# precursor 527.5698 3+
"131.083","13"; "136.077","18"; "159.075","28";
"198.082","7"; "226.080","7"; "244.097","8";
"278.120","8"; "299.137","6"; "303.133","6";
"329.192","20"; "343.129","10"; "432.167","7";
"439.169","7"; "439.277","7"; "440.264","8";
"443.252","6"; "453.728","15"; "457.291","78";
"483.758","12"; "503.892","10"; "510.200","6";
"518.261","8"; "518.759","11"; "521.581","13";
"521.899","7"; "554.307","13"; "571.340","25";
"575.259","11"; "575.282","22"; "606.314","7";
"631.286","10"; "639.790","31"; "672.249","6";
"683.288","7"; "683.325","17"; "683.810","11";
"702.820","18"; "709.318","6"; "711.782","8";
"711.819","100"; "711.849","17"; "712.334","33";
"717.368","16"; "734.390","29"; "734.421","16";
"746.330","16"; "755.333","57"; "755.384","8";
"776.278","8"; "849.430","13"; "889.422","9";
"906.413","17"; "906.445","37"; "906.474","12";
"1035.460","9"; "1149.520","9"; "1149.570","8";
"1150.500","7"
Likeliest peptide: ASGSENEGDYNPGRK
Conf.: almost certain
Competing matches: n/a
Molecular formula: C63H97N21O27
Monoisotopic mass: 1579.6863 Da
Explained intensity: 63%
Backbone bonds with an ion: 9 of 14
Protein's organism: Homo sapiens
Order not shown by the fragments: G3-S4, N6-E7, P12-K15
Fragment matches:
- 457.291: y4
- 571.340: y5 +N
- 734.390: y6 +Y
- 849.430: y7 +D
- 906.445: y8 +G
- 453.728: y8++
- 1149.520: y10 +NE
- 575.259: y10++
- 639.790: y11++ +E
- 711.819: y13++ +GS
- 755.333: y14++ +S
- 503.892: y14+++
- 159.075: b2 +AS
- 303.133: b4 +GS
- 432.167: b5 +E
- 439.277: y4-H2O
- 440.264: y4-NH3
- 554.307: y5-NH3
- 717.368: y6-NH3
- 889.422: y8-NH3
- 631.286: y11-NH3++
- 702.820: y13-H2O++
- 746.330: y14-H2O++
- 131.083: a2
- 521.899: parent-NH3+++
- 136.077: imm(Y)

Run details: Species sampled: Homo sapiens. The sample: strain: 585A1 induced pluripotent stem cell line; material: cells. Protein digestion was performed with trypsin. Run on TripleTOF 5600.